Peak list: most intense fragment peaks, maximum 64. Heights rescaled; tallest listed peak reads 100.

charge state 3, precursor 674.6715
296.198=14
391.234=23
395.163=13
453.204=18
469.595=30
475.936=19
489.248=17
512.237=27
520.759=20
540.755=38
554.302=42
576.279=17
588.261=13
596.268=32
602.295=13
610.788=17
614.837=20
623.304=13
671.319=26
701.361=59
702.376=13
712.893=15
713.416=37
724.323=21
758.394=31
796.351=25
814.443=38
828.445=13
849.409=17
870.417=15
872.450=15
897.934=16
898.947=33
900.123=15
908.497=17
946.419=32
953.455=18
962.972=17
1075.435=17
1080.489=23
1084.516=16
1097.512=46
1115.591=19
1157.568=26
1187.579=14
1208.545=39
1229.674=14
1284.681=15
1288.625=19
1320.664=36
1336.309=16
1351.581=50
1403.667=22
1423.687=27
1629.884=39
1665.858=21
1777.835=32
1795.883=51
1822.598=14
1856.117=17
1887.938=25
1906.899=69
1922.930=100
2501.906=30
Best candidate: VQEAHLTED(+57.02)QIFYFPK [0.25]; else VQEAH(+57.02)LTEDQIFYFPK [0.25]; else VQEAHLTE(+57.02)DQIFYFPK [0.10]; else VQE(+57.02)AHLTEDQIFYFPK [0.05]
Observed mass: 2020.993 Da
Ions assigned for the leading candidate:
| m/z | ion |
|---|---|
| 391.23 | y3 |
| 540.76 | b9 2+ |
| 554.30 | y4 |
| 596.27 | b10-NH3 2+ |
| 701.36 | y5 |
| 814.44 | y6 |
| 897.93 | y14 2+ |
| 953.46 | y15-NH3 2+ |
| 1080.49 | b9 |
| 1097.51 | y8-NH3 |
| 1208.55 | b10 |
| 1665.86 | y13 |
| 1777.84 | y14-NH3 |
| 1922.93 | y15 |

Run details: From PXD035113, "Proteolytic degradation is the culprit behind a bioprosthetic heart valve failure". Material from Homo sapiens was analysed. The study asks which factors drive structural valve deterioration of bioprosthetic heart valves fixed with ethylene glycol diglycidyl ether (EGDE) instead of glutaraldehyde. Proteomes of EGDE-treated bioprosthetic valves explanted because of structural valve deterioration were compared with native aortic valves excised for calcific aortic valve disease. Enzyme: trypsin. Measurements were performed with maXis as the instrument.